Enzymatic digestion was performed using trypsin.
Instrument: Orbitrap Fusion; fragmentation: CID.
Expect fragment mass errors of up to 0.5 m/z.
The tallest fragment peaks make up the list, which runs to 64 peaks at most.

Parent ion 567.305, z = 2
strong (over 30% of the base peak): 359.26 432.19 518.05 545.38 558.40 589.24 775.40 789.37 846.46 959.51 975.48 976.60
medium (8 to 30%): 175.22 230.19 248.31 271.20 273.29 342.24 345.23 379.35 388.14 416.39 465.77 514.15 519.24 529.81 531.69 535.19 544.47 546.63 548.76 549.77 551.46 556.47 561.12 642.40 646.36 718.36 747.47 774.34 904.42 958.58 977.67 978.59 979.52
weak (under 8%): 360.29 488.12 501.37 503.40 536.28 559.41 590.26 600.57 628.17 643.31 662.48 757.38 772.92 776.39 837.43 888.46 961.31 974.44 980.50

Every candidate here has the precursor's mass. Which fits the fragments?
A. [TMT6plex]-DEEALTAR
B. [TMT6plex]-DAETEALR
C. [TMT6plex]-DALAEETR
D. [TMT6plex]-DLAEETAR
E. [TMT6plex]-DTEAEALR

B. Ion matches (b and y): 7 for A, 13 for B, 9 for C, 6 for D and 10 for E.

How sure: 0.99
Ions assigned:
- 175.22: y1
- 271.20: y2-17
- 342.24: y3-17
- 345.23: b1
- 359.26: y3
- 360.29: y3 isotope
- 416.39: b2
- 545.38: b3
- 558.40: p-18^2
- 589.24: y5
- 590.26: y5 isotope
- 646.36: b4
- 718.36: y6
- 757.38: b5-18
- 775.40: b5
- 776.39: b5 isotope
- 789.37: y7
- 846.46: b6
- 959.51: b7